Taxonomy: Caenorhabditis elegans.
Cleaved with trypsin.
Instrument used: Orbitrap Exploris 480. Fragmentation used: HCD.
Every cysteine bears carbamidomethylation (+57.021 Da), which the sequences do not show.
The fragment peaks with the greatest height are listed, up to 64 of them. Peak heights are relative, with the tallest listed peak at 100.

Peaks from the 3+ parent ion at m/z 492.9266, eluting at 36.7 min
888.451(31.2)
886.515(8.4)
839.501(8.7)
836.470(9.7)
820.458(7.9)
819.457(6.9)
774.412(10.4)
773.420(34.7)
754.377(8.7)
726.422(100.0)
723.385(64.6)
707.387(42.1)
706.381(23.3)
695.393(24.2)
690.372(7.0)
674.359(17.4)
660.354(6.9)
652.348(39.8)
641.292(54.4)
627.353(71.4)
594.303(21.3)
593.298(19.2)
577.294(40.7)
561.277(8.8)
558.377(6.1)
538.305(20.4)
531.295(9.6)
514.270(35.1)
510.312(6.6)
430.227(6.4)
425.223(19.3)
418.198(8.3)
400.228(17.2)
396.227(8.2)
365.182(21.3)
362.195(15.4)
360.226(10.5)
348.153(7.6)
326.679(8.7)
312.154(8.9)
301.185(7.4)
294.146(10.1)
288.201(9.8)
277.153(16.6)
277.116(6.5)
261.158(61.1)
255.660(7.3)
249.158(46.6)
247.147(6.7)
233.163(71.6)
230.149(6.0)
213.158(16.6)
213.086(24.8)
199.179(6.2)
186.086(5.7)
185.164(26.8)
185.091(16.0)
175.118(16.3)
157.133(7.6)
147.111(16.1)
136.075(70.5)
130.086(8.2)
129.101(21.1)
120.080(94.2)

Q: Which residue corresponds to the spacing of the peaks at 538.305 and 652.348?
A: It works out to 114.043, which fits asparagine (N) (residue mass 114.043).

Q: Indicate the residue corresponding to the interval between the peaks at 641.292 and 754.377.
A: Taking the difference yields 113.085, in agreement with leucine or isoleucine (L/I), residue mass 113.084.

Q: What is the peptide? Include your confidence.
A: {"RPNGLNAIFEAM[Oxidation]K": "99%"}

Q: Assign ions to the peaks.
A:
| m/z | ion |
|---|---|
| 120.080 | Imm-F |
| 129.101 | y1-H2O |
| 130.086 | y1-NH3 |
| 147.111 | y1 |
| 230.149 | y2-CH4SO |
| 294.146 | y2 |
| 301.185 | y3-CH4SO |
| 326.679 | b6++ |
| 348.153 | y3-NH3 |
| 362.195 | b7++ |
| 365.182 | y3 |
| 425.223 | b4 |
| 430.227 | y4-CH4SO |
| 510.312 | a5 |
| 538.305 | b5 |
| 577.294 | y5-CH4SO |
| 641.292 | y5 |
| 652.348 | b6 |
| 695.393 | a7 |
| 723.385 | b7 |
| 754.377 | y6 |
| 836.470 | b8 |

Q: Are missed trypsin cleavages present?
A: There are none.